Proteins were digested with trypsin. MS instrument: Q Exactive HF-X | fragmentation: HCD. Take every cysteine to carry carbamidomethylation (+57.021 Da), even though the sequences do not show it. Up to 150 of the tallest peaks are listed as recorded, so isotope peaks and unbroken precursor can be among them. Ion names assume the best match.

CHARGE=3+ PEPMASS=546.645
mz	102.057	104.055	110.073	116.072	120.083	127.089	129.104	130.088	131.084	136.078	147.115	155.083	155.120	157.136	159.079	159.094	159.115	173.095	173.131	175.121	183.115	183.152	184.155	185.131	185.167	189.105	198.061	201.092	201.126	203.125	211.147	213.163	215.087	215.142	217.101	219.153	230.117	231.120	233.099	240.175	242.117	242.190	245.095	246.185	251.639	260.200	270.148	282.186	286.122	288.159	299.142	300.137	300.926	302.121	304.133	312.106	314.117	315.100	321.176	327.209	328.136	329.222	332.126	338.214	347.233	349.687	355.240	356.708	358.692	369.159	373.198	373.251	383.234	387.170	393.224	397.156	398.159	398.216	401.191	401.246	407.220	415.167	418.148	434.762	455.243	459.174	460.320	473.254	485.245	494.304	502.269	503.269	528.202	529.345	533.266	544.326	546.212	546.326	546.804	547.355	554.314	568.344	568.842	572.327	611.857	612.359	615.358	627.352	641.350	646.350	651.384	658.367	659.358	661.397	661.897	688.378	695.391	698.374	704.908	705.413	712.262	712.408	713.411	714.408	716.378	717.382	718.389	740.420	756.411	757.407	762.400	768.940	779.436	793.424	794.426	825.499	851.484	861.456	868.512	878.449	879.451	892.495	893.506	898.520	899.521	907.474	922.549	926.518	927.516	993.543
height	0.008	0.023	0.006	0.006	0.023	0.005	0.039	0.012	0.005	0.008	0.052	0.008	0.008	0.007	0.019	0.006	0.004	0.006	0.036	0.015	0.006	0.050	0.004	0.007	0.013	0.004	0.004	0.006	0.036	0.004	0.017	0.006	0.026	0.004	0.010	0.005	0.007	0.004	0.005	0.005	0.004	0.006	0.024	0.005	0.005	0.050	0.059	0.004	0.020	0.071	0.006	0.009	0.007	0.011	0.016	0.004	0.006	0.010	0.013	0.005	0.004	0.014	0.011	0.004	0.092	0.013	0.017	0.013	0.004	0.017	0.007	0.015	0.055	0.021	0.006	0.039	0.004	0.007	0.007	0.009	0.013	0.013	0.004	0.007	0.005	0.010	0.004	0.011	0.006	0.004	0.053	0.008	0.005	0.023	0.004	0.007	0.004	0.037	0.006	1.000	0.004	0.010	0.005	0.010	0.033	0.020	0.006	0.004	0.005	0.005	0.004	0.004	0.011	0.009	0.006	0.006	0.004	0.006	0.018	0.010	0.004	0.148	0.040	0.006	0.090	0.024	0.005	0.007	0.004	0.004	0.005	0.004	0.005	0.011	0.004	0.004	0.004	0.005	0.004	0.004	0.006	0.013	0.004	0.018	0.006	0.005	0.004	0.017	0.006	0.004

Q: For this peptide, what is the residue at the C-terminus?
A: R = arginine.

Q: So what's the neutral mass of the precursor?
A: 1636.913 Da = 3 × (m/z − 1.00728).

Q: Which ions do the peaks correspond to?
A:
102.057  imm(E)
175.121  y1
230.117  internal-TGA
242.117  internal-SGP
251.639  y4 2+
321.176  b7-H2O 2+
349.687  b8-H2O 2+
356.708  y6 2+
358.692  b8 2+
398.216  b9-H2O 2+
407.220  b9 2+
455.243  b5-H2O
473.254  b5
485.245  y4-NH3
502.269  y4
503.269  y4 isotope
544.326  a6
554.314  b6-H2O
572.327  b6
615.358  y5
641.350  b7-H2O
659.358  b7
688.378  a8
698.374  b8-H2O
712.408  y6
713.411  y6 isotope
714.408  y6 2nd isotope
716.378  b8
717.382  b8 isotope
718.389  b8 2nd isotope
825.499  y7
898.520  a10
899.521  a10 isotope
922.549  y8
926.518  b10
927.516  b10 isotope

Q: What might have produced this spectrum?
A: RTGASVSGPIPLPTER, very strong

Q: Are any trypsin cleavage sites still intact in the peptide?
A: 1 altogether: after R1.

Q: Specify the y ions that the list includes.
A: y1, y4, y5, y6, y7 and y8.

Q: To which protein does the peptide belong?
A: Small ribosomal subunit protein uS10 (rpsJ, A0A4R9CKX2, Carnobacterium divergens), residues 45 to 60 (other genes whose proteins hold it: 1).

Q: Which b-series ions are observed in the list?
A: b5, b6, b7, b8, b9 and b10.